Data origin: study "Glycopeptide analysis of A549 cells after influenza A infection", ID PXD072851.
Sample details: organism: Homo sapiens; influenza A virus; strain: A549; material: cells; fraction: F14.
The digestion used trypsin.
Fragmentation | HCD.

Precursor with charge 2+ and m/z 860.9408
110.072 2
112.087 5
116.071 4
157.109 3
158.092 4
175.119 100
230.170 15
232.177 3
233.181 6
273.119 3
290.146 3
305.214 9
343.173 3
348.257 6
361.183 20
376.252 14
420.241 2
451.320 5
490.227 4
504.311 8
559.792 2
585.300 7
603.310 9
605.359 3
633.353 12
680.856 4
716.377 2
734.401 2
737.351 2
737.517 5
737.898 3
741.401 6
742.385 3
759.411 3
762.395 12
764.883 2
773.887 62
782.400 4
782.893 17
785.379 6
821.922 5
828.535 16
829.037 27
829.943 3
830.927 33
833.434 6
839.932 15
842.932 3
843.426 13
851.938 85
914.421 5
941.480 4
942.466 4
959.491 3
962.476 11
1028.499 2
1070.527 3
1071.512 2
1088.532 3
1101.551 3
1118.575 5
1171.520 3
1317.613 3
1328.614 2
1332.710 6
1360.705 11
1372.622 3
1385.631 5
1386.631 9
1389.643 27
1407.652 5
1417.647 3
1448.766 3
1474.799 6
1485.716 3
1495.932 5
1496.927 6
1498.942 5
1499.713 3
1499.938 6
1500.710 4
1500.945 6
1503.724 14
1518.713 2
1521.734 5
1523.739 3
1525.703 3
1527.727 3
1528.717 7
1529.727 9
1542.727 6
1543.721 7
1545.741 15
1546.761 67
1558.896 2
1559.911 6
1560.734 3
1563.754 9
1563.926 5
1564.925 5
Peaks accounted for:
175.119 y1
290.146 y2
361.183 y3
490.227 y4
603.310 y5
759.411 y6
959.491 y8
1088.532 y9
376.252 b1
504.311 b2
633.353 b3
762.395 b4
833.434 b5
962.476 b6
1118.575 b7
559.792 b7²⁺
1360.705 b9
680.856 b9²⁺
716.377 b10²⁺
1546.761 b11
773.887 b11²⁺
157.109 y1-H2O
158.092 y1-NH3
273.119 y2-NH3
343.173 y3-H2O
585.300 y5-H2O
741.401 y6-H2O
742.385 y6-NH3
941.480 y8-H2O
942.466 y8-NH3
1070.527 y9-H2O
1071.512 y9-NH3
1328.614 y11-NH3
1101.551 b7-NH3
764.883 b11-H2O²⁺
348.257 a1
605.359 a3
734.401 a4
1332.710 a9
851.938 p-H2O²⁺
112.087 imm. R-NH3
305.214 whole tag
Possible sequences: {"[+304.2071]-AQEEAERLEADR": "99%"}
PTMs: a TMTpro tag on the N-terminus; Calculated mass: 1719.8712 Da; Backbone bonds with an ion: 11 of 11; From protein: Ezrin (EZR, P15311); Residues: 382-393; Species: Homo sapiens; Residues whose order the peaks leave open: none